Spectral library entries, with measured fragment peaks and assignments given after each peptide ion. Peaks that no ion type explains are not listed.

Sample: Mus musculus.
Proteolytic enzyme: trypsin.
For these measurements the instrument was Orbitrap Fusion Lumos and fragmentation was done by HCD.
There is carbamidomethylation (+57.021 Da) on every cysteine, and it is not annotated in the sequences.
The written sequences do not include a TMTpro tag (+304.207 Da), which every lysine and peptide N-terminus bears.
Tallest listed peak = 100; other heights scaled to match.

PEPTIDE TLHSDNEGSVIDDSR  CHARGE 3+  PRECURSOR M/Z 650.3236
	110.071 = 74 (immonium H)
	175.119 = 12 (y1)
	225.099 = 8 (internal HS)
	245.126 = 9 (y2-17)
	262.151 = 100 (y2)
	305.215 = 22 (cleaved tag)
	328.707 = 34 (b3^2+)
	372.222 = 14 (b4^2+)
	377.178 = 19 (y3)
	378.269 = 7 (a1)
	406.262 = 30 (b1)
	420.732 = 11 (b5-18^2+)
	429.736 = 41 (b5^2+)
	477.752 = 7 (b6-18^2+)
	486.760 = 15 (b6^2+)
	491.351 = 9 (a2)
	492.205 = 13 (y4)
	501.335 = 8 (b2-18)
	519.346 = 92 (b2)
	542.767 = 10 (b7-17^2+)
	551.279 = 18 (b7^2+)
	579.791 = 21 (b8^2+)
	605.289 = 27 (y5)
	614.302 = 26 (b9-18^2+)
	628.411 = 11 (a3)
	644.325 = 14 (prec-18^3+)
	656.406 = 17 (b3)
	704.355 = 18 (y6)
	791.392 = 17 (y7)
	848.409 = 48 (y8)
	959.442 = 9 (y9-18)
	977.456 = 20 (y9)
	1091.495 = 16 (y10)
	1206.522 = 19 (y11)
	1293.553 = 20 (y12)
Assignment confidence: confident, 99%